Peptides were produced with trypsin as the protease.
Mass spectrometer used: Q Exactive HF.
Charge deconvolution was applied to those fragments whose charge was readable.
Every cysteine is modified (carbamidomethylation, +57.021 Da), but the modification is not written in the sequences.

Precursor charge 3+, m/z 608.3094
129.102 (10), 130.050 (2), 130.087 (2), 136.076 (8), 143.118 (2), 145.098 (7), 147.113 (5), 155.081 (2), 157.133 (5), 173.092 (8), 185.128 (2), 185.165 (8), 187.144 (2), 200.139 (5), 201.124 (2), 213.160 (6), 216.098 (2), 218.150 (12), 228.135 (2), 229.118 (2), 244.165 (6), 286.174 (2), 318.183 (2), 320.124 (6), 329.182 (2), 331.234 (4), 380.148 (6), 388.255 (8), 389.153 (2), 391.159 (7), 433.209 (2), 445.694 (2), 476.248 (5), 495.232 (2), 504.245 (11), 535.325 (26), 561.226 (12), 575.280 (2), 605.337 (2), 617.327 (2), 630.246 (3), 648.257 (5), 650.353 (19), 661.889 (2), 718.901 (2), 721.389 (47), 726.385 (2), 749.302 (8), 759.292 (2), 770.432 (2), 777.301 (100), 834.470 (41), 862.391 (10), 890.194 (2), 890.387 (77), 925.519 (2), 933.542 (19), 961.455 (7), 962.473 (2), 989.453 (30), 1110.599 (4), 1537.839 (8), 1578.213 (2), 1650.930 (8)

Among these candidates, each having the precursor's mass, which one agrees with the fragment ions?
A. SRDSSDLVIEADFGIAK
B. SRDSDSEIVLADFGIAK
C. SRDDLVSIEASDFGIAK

B fits best.

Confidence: 0.99
Ion assignments: 129.102 = y1-H2O | 130.087 = y1-NH3 | 147.113 = y1 | 157.133 = int(LA-CO) | 185.128 = int(LA) | 185.165 = int(IV-CO) | 200.139 = y2-H2O | 201.124 = y2-NH3 | 213.160 = int(IV) | 218.150 = y2 | 318.183 = int(FGI) | 320.124 = int(DFG) | 331.234 = y3 | 380.148 = b7-H2O²⁺ | 388.255 = y4 | 389.153 = b7²⁺ | 391.159 = int(ADFG) | 433.209 = int(DFGI) | 445.694 = b8²⁺ | 495.232 = b9²⁺ | 535.325 = y5 | 561.226 = b5 | 630.246 = b6-H2O | 648.257 = b6 | 650.353 = y6 | 721.389 = y7 | 749.302 = a7 | 759.292 = b7-H2O | 777.301 = b7 | 834.470 = y8 | 862.391 = a8 | 890.387 = b8 | 933.542 = y9 | 961.455 = a9 | 989.453 = b9